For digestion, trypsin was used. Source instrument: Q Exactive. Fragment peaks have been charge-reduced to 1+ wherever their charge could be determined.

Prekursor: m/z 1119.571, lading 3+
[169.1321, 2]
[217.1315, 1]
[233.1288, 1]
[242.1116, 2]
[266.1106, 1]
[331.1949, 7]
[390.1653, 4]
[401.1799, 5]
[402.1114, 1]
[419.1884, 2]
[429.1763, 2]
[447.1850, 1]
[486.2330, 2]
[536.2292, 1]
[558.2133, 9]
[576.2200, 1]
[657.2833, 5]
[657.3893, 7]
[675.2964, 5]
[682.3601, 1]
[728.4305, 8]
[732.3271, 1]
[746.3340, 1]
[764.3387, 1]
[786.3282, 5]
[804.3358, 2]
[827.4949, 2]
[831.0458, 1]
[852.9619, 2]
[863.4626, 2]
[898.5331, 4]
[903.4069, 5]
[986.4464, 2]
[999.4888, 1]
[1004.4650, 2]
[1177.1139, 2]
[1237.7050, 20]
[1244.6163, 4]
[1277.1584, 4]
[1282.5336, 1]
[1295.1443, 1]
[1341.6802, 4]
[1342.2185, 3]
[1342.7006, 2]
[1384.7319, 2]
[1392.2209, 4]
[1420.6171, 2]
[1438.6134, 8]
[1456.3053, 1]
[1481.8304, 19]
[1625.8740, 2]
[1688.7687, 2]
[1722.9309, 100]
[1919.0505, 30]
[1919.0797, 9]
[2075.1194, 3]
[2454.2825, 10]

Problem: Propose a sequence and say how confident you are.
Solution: EGPYEVEVTYDGVPVPGSPFPLEAVAPTKPSK
P(correct): 0.99
Lower-ranked matches: none found

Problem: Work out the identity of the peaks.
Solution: y17 1722.9309, y19 1919.0505, y12 1237.7050, y14 1481.8304, y24 2454.2825, b5-H2O 558.2133, y7 728.4305, b13 1438.6134, y3 331.1949, y6 657.3893, b7-H2O 786.3282, b8 903.4069, b6-H2O 657.2833, b6 675.2964, y9 898.5331, y26 2+ 1341.6802, internal PYE 390.1653, y25 2+ 1277.1584, y21 2075.1194, internal PGS 242.1116, b7 804.3358, y23 2+ 1177.1139, b9 1004.4650, y17-H2O 2+ 852.9619, b9-H2O 986.4464, internal PGSPF 486.2330, b4-H2O 429.1763, b13-H2O 1420.6171, a4 419.1884, y8 827.4949, y16 1625.8740, b3-H2O 266.1106, b11 1282.5336, b5 576.2200, b4 447.1850

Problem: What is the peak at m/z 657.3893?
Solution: m/z 657.3893, ion y6, the last 6 residues (PTKPSK), charge 1+.

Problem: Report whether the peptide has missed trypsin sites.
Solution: No, none.

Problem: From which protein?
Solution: Filamin-A (FLNA, P21333), residues 1038 to 1069.

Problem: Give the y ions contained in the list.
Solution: y3, y6, y7, y8, y9, y12, y14, y16, y17, y19, y21, y23, y24, y25 and y26.